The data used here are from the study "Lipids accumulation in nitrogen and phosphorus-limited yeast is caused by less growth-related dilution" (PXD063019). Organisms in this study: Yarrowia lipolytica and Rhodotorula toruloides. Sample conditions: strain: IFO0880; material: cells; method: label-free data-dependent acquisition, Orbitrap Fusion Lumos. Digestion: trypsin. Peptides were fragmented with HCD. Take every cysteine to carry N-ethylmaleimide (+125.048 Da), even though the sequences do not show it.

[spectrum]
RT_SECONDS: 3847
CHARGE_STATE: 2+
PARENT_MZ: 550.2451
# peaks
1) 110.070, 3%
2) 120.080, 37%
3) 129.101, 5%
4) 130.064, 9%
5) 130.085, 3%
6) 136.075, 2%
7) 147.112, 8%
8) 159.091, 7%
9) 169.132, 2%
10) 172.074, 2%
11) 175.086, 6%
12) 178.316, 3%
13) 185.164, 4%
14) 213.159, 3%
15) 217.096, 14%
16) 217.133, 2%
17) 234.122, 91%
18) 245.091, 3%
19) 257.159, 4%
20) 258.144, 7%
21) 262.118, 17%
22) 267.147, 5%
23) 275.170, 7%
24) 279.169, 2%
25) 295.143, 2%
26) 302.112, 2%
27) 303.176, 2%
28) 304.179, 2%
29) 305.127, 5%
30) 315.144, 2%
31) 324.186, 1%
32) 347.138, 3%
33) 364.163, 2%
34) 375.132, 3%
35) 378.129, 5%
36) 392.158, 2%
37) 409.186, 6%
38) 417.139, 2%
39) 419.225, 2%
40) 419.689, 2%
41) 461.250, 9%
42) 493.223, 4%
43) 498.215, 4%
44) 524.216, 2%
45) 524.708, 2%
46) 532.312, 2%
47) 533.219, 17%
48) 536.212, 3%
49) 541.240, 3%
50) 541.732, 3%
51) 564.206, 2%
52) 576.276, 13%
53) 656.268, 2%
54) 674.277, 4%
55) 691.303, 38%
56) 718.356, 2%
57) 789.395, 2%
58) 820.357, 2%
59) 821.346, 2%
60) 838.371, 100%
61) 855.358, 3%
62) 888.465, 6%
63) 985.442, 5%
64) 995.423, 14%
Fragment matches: 147.112 = y(1); 275.170 = y(2); 461.250 = y(3); 576.276 = y(4); 691.303 = y(5); 838.371 = y(6); 419.689 = y(6)^2; 985.442 = y(7); 493.223 = y(7)^2; 262.118 = b(2); 409.186 = b(3); 524.216 = b(4); 129.101 = y(1)-18; 130.085 = y(1)-17; 257.159 = y(2)-18; 258.144 = y(2)-17; 674.277 = y(5)-17; 820.357 = y(6)-18; 821.346 = y(6)-17; 245.091 = b(2)-17; 392.158 = b(3)-17; 234.122 = a(2); 541.240 = parent-18^2; 541.732 = parent-17^2; 267.147 = int FF-28; 295.143 = int FF; 302.112 = int DW; 315.144 = int WQ; 378.129 = int FDD; 417.139 = int DDW; 564.206 = int FDDW; 120.080 = immonium F; 159.091 = immonium W
Proposed peptides:
1. NFFDDWQK (secure, 99%)
Mods: none; Precursor mass error: -1.3 ppm; Bond coverage: 7 of 7; Precursor neutral mass: 1098.476 Da; Order taken from the database: none